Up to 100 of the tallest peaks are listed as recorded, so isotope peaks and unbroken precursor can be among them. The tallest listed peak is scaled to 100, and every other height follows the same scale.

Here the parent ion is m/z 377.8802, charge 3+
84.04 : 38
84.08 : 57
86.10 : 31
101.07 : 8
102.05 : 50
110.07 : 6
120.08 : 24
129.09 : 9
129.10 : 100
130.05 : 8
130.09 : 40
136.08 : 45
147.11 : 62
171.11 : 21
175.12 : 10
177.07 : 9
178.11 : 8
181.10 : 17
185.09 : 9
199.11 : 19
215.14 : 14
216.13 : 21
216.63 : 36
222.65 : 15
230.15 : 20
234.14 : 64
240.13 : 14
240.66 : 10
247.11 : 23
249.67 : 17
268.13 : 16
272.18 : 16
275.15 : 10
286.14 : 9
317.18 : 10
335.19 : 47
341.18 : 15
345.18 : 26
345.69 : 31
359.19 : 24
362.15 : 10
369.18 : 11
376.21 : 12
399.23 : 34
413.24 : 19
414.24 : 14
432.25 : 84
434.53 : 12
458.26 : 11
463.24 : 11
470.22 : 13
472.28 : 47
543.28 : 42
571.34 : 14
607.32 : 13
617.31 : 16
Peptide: TKELVEPTSK (prob. 99%)
Chemical formula: C49H86N12O18 | Precursor error: +0.4 ppm | Matched intensity: 68% | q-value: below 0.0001 | Protein: MAG1 (MAG1, S8F4K6) | Residues: 429-438
Interpreted peaks:
129.10,y1-18
432.25,y4
234.14,y2
147.11,y1
84.08,immonium K-17
102.05,immonium E
335.19,y3
472.28,b4
543.28,y5-18
130.09,y1-17
84.04,immonium E-18
216.63,y4^2+
399.23,b7^2+
86.10,immonium L/I
359.19,b3
216.13,y2-18
171.11,PT-28 internal
230.15,b2
199.11,PT internal
181.10,PT-18 internal
268.13,PTS-18 internal
341.18,b3-18
571.34,b5
414.24,y4-18
317.18,y3-18
286.14,PTS internal

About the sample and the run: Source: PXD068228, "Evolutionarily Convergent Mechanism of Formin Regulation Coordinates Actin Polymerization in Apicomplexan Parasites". The sample was taken from Toxoplasma gondii ME49. Conditions of this sample: strain: ME49; extract: in-gel tryptic digest. The protease here was trypsin. Instrument = Orbitrap Eclipse.